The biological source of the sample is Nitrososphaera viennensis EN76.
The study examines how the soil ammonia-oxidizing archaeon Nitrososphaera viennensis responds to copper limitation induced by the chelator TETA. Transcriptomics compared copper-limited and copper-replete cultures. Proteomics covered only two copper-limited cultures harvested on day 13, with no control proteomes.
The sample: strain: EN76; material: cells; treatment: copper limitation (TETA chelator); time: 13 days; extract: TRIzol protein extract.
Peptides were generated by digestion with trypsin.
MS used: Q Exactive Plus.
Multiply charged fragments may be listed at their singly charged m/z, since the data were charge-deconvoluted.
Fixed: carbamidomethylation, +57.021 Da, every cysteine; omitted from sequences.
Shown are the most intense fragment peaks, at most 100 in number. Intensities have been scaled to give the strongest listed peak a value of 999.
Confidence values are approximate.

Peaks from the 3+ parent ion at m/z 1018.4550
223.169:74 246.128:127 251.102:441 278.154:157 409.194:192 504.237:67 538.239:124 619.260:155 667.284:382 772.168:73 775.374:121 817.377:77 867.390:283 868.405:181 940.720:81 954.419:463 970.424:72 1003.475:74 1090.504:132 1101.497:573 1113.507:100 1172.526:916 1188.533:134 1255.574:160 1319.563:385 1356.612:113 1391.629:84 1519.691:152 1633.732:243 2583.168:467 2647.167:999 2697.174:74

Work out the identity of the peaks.
251.10 a2; 278.15 y2; 409.19 y3; 504.24 b4; 538.24 y4; 619.26 b5; 667.28 y5; 775.37 b6; 817.38 b14 2+; 867.39 y7; 954.42 y8; 1003.48 b8; 1090.50 b9; 1101.50 y9; 1172.53 y10; 1255.57 y11-CH4SO; 1319.56 y11; 1356.61 y12-CH4SO; 1391.63 b12; 1519.69 b13; 1633.73 b14; 2583.17 y23-CH4SO; 2647.17 y23

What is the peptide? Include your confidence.
#1 DYKPDRPMSPFGQNTM[+15.9949]AFSSIEEMMK: confident, 99%

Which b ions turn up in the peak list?
b4, b5, b6, b8, b9, b12, b13 and b14.

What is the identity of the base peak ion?
The peak at m/z 2647.167 is assigned to y23, which represents the last 23 residues (PDRPMSPFGQNTMAFSSIEEMMK), charge 1+.

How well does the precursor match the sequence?
The calculated value is m/z 1018.4552, and the resulting error is -0.2 ppm.

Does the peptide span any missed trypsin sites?
No, none.